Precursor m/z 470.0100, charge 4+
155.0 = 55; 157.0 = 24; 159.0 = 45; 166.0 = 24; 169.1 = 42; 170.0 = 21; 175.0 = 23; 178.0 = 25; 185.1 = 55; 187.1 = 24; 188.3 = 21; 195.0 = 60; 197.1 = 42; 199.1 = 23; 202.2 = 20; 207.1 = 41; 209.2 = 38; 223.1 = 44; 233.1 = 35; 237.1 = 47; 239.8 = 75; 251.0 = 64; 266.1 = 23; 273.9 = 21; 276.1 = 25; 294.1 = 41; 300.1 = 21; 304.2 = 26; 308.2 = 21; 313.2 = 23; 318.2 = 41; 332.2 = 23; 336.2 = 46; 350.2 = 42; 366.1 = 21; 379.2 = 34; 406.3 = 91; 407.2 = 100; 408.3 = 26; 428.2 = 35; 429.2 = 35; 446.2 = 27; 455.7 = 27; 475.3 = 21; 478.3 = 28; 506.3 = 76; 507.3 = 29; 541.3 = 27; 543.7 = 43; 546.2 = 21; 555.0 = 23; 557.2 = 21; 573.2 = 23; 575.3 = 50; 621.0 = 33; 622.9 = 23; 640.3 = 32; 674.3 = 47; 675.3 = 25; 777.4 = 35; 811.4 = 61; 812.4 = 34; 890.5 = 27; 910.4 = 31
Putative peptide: VIHGVINSFVHVEQYK(+8)
Confidence in the match: confident, 99%
Other candidates: -
Chemical formula: C81[13C]6H133N21[15N]2O23
Calculated monoisotopic mass: 1876.0087 Da
Intensity explained: 38%
Source protein: Cullin-2 (CUL2, Q13617)
Protein positions: 180-195
Taxon: Homo sapiens
Neutral mass: 1876.011 Da
Order taken from the database: V1-H3, I6-N7, S8-F9
What each peak is: 155.0 -> y1 | 185.1 -> a2 | 318.2 -> y2 | 332.2 -> b3-H2O | 350.2 -> b3 | 407.2 -> b4 | 408.3 -> b4 13C | 428.2 -> y3-H2O | 446.2 -> y3 | 455.7 -> y7++ | 475.3 -> b9-H2O++ | 478.3 -> a5 or b13+++ | 506.3 -> b5 | 507.3 -> b5 13C | 557.2 -> y4-H2O | 573.2 -> y9++ | 575.3 -> y4 | 674.3 -> y5 | 675.3 -> y5 13C | 811.4 -> y6 | 812.4 -> y6 13C | 910.4 -> y7

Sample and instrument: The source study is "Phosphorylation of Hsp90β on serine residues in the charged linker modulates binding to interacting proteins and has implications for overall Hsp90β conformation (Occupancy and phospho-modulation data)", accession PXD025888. This one is from Homo sapiens. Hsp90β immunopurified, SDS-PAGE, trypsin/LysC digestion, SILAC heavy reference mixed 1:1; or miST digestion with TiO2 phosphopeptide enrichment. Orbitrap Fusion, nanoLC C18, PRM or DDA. Mass spectrometer: Orbitrap Fusion. Fragment masses are of low resolution, good to about 0.5 m/z.